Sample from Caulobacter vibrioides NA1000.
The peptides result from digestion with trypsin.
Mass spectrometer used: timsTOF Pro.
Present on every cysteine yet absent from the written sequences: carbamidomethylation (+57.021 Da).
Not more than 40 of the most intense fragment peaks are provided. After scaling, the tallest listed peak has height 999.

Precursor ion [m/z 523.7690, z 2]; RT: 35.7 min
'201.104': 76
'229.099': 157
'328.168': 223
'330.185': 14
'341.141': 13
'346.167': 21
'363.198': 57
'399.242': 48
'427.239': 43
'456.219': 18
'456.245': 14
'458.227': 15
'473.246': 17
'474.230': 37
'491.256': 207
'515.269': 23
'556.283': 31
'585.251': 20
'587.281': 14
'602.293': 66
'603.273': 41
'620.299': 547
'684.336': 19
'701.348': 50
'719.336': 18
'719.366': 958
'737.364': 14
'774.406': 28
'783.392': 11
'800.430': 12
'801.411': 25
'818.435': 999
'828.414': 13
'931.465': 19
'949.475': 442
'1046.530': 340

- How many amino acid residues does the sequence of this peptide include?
  9 residues in total.

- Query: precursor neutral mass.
  1045.523 Da, the result of (m/z minus 1.00728) times 2.

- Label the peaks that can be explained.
  y3 +TSR (363.198), y4 +Q (491.256), y5 +E (620.299), y6 +V (719.366), y7 +V (818.435), y8 +M (949.475), b2 +PM (229.099), b3 +V (328.168), b4 +V (427.239), b5 +E (556.283), b6 +Q (684.336), y3-NH3 (346.167), y4-H2O (473.246), y4-NH3 (474.230), y5-H2O (602.293), y5-NH3 (603.273), y7-H2O (800.430), y7-NH3 (801.411), y8-H2O (931.465), a2 (201.104), a4 (399.242), parent (1046.530), internal MVV (330.185), internal VVEQ (456.245)

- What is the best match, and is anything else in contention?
  PMVVEQTSR
Estimated probability: 99%

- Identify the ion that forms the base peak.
  m/z 818.435 is due to y7, that is, the last 7 residues (VVEQTSR), charge 1+.

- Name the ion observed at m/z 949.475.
  Identity of m/z 949.475: y8 - the last 8 residues (MVVEQTSR), charge 1+.

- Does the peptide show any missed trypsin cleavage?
  No missed cleavages.

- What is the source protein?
  ATP-dependent Clp protease proteolytic subunit (clpP, B8GX16), residues 13 to 21.